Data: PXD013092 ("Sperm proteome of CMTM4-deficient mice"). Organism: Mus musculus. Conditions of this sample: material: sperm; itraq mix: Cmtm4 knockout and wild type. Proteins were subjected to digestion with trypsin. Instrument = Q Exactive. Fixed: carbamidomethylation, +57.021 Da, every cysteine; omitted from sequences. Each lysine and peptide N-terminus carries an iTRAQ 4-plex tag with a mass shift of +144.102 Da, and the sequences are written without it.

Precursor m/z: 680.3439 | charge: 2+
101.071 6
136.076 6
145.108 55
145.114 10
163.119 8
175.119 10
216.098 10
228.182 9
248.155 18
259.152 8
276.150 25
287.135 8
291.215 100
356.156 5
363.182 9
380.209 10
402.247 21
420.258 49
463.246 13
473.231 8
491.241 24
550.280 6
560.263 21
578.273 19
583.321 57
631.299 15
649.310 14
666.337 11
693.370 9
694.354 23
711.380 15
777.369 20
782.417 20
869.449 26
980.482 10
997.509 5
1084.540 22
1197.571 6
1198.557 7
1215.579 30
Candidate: MSQSAQYEK
Reliability: 0.99
Modifications: only the fixed ones
Molecular formula: C52[13C]6H94N14[15N]2O19S
Theoretical neutral mass: 1358.6744 Da
Mass error: -0.8 ppm
Explained intensity: 85%
Bonds covered: 8 of 8
Neutral mass: 1358.673 Da
Cleavage: one end was not made by the enzyme
Residues whose order the peaks leave open: none
Ion assignments: immonium Q at 101.07, immonium Y at 136.08, tag ion at 145.11, internal SQ at 216.10, a1 at 248.16, b1 at 276.15, internal QSA at 287.14, y1 at 291.22, b2 at 363.18, y2-H2O at 402.25, y2 at 420.26, a3 at 463.25, b3-H2O at 473.23, b3 at 491.24, a4 at 550.28, b4-H2O at 560.26, b4 at 578.27, y3 at 583.32, b5-H2O at 631.30, b5 at 649.31, y4-H2O at 693.37, y4-NH3 at 694.35, y4 at 711.38, b6 at 777.37, y5 at 782.42, y6 at 869.45, y7-NH3 at 980.48, y7 at 997.51, y8 at 1084.54